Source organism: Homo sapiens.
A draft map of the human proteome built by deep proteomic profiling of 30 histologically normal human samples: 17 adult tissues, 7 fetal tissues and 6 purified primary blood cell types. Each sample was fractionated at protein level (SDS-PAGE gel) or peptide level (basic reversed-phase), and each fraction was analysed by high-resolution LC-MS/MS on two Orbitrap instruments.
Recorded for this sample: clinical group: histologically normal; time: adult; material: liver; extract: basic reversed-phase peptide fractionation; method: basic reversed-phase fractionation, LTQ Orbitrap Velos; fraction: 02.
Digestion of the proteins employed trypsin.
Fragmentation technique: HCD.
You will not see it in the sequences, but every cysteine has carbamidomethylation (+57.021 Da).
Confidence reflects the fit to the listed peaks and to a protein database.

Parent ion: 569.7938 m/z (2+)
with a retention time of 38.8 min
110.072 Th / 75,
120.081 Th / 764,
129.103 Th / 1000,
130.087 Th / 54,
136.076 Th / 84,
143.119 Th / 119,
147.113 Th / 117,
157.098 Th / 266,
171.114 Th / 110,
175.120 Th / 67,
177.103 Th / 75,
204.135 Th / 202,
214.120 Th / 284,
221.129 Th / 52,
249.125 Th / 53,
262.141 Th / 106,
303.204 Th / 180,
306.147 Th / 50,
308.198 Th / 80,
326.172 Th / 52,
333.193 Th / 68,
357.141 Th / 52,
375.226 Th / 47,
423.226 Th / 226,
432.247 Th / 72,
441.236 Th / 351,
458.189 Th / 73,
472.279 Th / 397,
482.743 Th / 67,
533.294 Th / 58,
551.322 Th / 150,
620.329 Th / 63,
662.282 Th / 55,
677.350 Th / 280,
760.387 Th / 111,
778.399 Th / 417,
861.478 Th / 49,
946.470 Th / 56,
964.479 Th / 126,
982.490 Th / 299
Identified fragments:
- y1, 147.113
- y2, 204.135
- y3, 303.204
- y4, 432.247
- y5, 533.294
- y6, 620.329
- y7, 677.350
- y8, 778.399
- y10, 982.490
- b1, 157.098
- b2, 214.120
- y1-NH3, 130.087
- y8-H2O, 760.387
- y10-H2O, 964.479
- y10-H2O²⁺, 482.743
- a1, 129.103
- a3, 333.193
- int. FT-CO, 221.129
- int. FT, 249.125
- int. GFT, 306.147
- imm F, 120.081
Sequences that fit:
* [+43.0058]-IGFTGSTEVGK	confident
Mods: carbamylation on the N-terminus; Calculated mass: 1137.5666 Da; Precursor error: +5.7 ppm; Bond coverage: 10 of 10; From protein: Cytosolic 10-formyltetrahydrofolate dehydrogenase (ALDH1L1, O75891); Residues: 646-656; Protein's organism: Homo sapiens; Neutral mass: 1137.573 Da; Order not fixed by the main ion series: none